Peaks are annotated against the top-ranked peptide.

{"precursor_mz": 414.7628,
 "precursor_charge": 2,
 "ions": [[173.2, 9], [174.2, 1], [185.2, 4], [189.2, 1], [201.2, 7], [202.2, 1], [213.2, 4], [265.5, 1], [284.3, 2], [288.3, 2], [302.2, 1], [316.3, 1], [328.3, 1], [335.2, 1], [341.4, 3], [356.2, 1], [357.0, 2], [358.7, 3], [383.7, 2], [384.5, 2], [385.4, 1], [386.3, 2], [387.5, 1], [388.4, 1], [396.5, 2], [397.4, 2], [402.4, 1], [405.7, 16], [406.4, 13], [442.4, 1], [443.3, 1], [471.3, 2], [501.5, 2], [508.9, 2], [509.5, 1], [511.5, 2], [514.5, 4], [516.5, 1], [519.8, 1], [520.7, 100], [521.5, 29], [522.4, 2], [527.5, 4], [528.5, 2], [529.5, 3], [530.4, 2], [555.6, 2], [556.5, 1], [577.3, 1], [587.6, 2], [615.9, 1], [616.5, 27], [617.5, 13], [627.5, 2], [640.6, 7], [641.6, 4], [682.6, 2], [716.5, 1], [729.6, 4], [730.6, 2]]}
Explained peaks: 527.5 = y5, 640.6 = y6, 284.3 = b3-H2O, 405.7 = precursor-H2O(2+), 528.5 = y5 isotope, 641.6 = y6 isotope
Best candidate: TSLLGPLK
Confidence: high
Also possible: none in contention
Formula: C38H69N9O11; Calculated mass: 827.5117 Da; Mass error: -0.7 ppm; Matched intensity: 11%; Bonds covered: 2 of 7; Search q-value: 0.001; Measured neutral mass: 827.511 Da

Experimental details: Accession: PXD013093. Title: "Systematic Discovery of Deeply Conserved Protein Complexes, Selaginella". Sample source (organism): Selaginella moellendorffii. The sample: run type: fraction series; material: green tissue; extract: native protein extract, size exclusion chromatography; fraction: SEC fraction 20. The digest was prepared with trypsin. Measured on Orbitrap Fusion Lumos. Fragment masses are of low resolution, good to about 0.5 m/z.